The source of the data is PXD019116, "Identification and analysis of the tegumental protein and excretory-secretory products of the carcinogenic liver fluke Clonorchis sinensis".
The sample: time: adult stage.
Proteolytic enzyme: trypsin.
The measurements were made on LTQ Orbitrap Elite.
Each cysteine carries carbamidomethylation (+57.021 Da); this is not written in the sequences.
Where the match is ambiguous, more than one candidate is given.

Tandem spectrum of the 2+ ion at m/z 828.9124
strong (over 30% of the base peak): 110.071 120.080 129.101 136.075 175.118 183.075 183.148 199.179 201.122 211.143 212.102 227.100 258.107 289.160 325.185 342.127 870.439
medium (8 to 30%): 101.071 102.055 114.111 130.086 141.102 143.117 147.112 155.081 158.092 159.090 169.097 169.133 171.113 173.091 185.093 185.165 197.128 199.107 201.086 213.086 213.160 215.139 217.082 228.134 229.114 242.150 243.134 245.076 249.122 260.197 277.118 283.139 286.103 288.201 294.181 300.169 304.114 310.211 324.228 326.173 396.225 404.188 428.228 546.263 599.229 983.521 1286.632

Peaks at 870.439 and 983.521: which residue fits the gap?
gap=113.082; residue=leucine or isoleucine (L/I); residue mass=113.084

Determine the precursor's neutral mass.
1655.810 Da; that is (m/z − 1.00728) times 2.

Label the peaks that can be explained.
175.118,y1+
289.160,y3+
404.188,y4+
546.263,y6+
870.439,y9+
983.521,y10+
1286.632,y13+
201.086,b2+
258.107,b3+
158.092,y1-NH3+
183.075,b2-H2O+
102.055,a1+
173.091,a2+
242.150,int(AGL)
286.103,int(STD-H2O)
304.114,int(STD)
325.185,int(LPN)
396.225,int(PNLA)

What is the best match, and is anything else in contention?
EAGLSTDLPNLAAN(deam)GGR (very strong, 99%)